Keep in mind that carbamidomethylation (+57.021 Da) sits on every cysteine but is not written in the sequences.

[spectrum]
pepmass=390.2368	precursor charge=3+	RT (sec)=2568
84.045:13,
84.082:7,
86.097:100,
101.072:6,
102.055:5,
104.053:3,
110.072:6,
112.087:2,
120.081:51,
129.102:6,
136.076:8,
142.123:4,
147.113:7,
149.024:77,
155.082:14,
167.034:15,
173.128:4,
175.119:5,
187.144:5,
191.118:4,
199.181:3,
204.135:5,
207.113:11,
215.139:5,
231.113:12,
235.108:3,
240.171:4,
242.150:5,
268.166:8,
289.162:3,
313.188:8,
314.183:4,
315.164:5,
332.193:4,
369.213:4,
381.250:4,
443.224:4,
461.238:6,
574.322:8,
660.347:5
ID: ITPGILLEQGK
Certainty: 99%
PTMs: none | Chemical formula: C53H93N13O16 | Matched intensity: 45% | Bond coverage: 7 of 10 | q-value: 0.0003 | Order not fixed by the main ion series: I1-T2, P3-G4
Annotated peaks:
y1	147.113
y2	204.135
y3	332.193
y4	461.238
y5	574.322
b2	215.139
b4	369.213
y1-H2O	129.102
y3-H2O	314.183
y3-NH3	315.164
y4-H2O	443.224
a2	187.144
internal-PGI	268.166
internal-PGIL	381.250
imm E-H2O	84.045
imm K-NH3	84.082
imm L/I	86.097
imm Q	101.072
imm E	102.055

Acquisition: Enzyme: trypsin. Fragmented using HCD.